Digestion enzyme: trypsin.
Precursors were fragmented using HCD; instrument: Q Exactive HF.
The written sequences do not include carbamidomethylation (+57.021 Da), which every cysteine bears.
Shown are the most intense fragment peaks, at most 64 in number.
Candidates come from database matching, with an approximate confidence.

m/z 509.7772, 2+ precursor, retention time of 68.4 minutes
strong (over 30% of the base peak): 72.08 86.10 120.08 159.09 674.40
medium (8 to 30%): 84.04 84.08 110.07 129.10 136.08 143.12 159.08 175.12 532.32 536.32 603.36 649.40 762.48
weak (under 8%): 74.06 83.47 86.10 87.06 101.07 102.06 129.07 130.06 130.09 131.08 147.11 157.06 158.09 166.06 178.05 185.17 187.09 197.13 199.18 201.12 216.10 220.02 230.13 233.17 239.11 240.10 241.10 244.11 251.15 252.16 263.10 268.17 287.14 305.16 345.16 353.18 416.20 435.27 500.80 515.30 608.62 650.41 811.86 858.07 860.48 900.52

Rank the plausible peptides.
TGWAAPFLR (confident)

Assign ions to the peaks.
175.12 -> y1, 435.27 -> y3, 532.32 -> y4, 603.36 -> y5, 674.40 -> y6, 860.48 -> y7, 159.08 -> b2, 345.16 -> b3, 416.20 -> b4, 158.09 -> y1-NH3, 515.30 -> y4-NH3, 74.06 -> a1, 131.08 -> a2, 244.11 -> int GW, 86.10 -> L/I immonium, 120.08 -> F immonium, 159.09 -> W immonium

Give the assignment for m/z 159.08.
The annotation at m/z 159.08 is b2, which stands for the first 2 residues (TG), charge 1+.

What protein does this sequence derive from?
Synaptophysin (SYP, P08247), residues 226 to 234.

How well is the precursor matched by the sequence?
The m/z should be 509.7771 in theory, so the error is +0.2 ppm.